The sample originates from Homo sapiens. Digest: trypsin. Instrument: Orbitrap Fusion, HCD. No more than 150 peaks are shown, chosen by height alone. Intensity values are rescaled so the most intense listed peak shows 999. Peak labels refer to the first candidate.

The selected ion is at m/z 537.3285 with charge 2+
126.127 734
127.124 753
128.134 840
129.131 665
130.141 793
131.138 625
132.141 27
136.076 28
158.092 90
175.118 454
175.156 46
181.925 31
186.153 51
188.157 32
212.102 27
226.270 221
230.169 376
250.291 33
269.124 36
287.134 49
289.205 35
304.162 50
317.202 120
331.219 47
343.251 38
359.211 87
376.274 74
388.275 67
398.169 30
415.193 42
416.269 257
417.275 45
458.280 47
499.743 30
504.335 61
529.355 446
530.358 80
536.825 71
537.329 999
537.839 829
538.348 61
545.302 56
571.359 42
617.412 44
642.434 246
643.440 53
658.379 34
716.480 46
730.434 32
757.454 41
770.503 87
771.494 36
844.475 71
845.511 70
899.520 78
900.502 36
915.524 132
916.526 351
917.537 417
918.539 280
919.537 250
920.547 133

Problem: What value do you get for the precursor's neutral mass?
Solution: Mass (neutral) 1072.642 Da, computed as (m/z − 1.00728) × 2.

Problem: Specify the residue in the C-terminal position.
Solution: Residue: arginine (R).

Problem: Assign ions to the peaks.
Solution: y1 at 175.118, y2 at 304.162, y4 at 545.302, y5 at 658.379, y6 at 757.454, b1 at 317.202, b2 at 416.269, b3 at 529.355, b4 at 642.434, b5 at 770.503, b6 at 899.520, y1-NH3 at 158.092, y2-NH3 at 287.134, y3-NH3 at 415.193, a1 at 289.205, a2 at 388.275, precursor++ at 537.329, intact tag at 230.169, reporter ion at 126.127, reporter ion at 127.124, reporter ion at 128.134, reporter ion at 129.131, reporter ion at 130.141, reporter ion at 131.138, reporter ion M+1 at 132.141, b2 M+1 at 417.275, b3 M+1 at 530.358, b4 M+1 at 643.440

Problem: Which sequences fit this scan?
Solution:
- (+229.16)-SVLLQER, highly likely

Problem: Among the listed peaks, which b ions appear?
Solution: b1, b2, b3, b4, b5 and b6.

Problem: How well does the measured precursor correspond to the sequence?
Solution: The calculated m/z equals 537.3295; accordingly, the error equals -1.8 ppm.